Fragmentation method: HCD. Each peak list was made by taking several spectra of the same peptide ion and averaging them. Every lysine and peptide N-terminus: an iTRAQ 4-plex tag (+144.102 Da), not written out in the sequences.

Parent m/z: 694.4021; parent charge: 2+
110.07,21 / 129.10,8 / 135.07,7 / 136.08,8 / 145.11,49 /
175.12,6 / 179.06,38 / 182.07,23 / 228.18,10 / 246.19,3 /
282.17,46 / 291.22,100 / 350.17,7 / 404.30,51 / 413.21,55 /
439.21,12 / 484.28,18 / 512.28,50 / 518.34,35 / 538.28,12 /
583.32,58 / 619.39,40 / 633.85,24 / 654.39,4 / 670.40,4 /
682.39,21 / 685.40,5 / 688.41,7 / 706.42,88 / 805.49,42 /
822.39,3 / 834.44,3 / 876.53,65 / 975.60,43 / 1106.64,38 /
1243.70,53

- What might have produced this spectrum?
  1. HMVAVSTNLK (secure)

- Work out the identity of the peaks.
  291.22 is y1 | 404.30 is y2 | 518.34 is y3 | 619.39 is y4 | 706.42 is y5 | 805.49 is y6 | 876.53 is y7 | 975.60 is y8 | 1106.64 is y9 | 282.17 is b1 | 413.21 is b2 | 512.28 is b3 | 583.32 is b4 | 682.39 is b5 | 688.41 is y5-H2O | 484.28 is a3 | 654.39 is a5 | 685.40 is parent-H2O 2+ | 110.07 is imm(H) | 145.11 is cleaved tag

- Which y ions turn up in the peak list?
  y1, y2, y3, y4, y5, y6, y7, y8 and y9.

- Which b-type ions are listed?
  b1, b2, b3, b4 and b5.

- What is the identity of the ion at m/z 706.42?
  m/z 706.42 is y5: the last 5 residues (STNLK), charge 1+.